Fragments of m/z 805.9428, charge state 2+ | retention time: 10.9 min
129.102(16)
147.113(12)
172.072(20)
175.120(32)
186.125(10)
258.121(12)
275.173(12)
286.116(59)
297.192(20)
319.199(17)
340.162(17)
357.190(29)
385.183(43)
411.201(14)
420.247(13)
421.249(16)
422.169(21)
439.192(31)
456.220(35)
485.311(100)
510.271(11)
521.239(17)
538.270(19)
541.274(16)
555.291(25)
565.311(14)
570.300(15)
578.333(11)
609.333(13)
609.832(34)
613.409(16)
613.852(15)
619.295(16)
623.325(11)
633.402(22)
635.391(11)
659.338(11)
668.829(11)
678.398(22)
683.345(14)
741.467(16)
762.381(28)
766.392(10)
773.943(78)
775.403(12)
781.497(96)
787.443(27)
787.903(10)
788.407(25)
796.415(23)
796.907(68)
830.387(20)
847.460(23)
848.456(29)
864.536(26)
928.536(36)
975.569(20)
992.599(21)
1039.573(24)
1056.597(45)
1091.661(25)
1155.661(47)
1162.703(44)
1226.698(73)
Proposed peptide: GNNVAVQM[Oxidation]PAKPLQK (firm)
Precursor mass error: +6.2 ppm
Share of listed intensity explained: 62%
Backbone bonds with an ion: 11 of 14
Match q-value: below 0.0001
Protein match: Large ribosomal subunit protein bL25 (rplY, Q72BR0)
Protein positions: 38-52
Order not shown by the fragments: G1-N2, P9-A10, P12-L13
Fragment matches: 129.102 is y1-18 | 147.113 is y1 | 172.072 is b2 | 258.121 is a3 | 275.173 is y2 | 286.116 is b3 | 297.192 is internal-PAK | 357.190 is a4 | 385.183 is b4 | 439.192 is b5-17 | 456.220 is b5 | 485.311 is y4 | 538.270 is b6-17 | 555.291 is b6 | 578.333 is y10^2 | 613.409 is y5 | 613.852 is y11^2 | 635.391 is internal-PAKPLQ | 683.345 is b7 | 766.392 is b8-64 | 773.943 is p-64^2 | 781.497 is y7 | 830.387 is b8 | 864.536 is y8-64 | 928.536 is y8 | 992.599 is y9-64 | 1039.573 is y9-17 | 1056.597 is y9 | 1091.661 is y10-64 | 1155.661 is y10 | 1162.703 is y11-64 | 1226.698 is y11

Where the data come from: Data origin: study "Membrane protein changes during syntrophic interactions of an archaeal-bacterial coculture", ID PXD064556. The study covers Nitratidesulfovibrio vulgaris str. Hildenborough and Methanococcus maripaludis S2. Protease for the digest: trypsin. Fragment spectra were generated by HCD and measured on Orbitrap Exploris 480.